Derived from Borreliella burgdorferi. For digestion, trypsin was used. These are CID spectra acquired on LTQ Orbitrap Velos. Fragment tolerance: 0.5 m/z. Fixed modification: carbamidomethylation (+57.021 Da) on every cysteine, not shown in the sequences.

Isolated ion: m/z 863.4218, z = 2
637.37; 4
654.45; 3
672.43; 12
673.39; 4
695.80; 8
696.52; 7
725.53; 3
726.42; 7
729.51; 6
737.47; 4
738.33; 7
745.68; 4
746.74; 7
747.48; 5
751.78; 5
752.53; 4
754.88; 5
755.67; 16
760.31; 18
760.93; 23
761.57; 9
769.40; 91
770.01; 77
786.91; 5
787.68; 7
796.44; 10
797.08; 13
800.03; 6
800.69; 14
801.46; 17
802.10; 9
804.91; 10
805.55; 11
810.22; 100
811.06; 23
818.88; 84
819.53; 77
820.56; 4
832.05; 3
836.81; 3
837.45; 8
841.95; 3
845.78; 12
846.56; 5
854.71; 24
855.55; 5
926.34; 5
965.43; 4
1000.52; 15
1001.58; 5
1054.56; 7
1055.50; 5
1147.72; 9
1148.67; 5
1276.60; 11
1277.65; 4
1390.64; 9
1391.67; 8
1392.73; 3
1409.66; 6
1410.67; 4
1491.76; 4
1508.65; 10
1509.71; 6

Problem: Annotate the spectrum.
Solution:
726.42: y6
926.34: y8
1054.56: y9
672.43: b6
800.69: b7
1000.52: b9
1147.72: b10
1276.60: b11
1390.64: b12
769.40: b13++
654.45: b6-H2O
818.88: b14++ or y14-H2O++
854.71: precursor-H2O++
673.39: b6 isotope
1001.58: b9 isotope
1055.50: y9 isotope
1148.67: b10 isotope
1391.67: b12 isotope

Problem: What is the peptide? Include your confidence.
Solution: {"ATEEQLKTVM(+15.99)ENFVA": "99%"}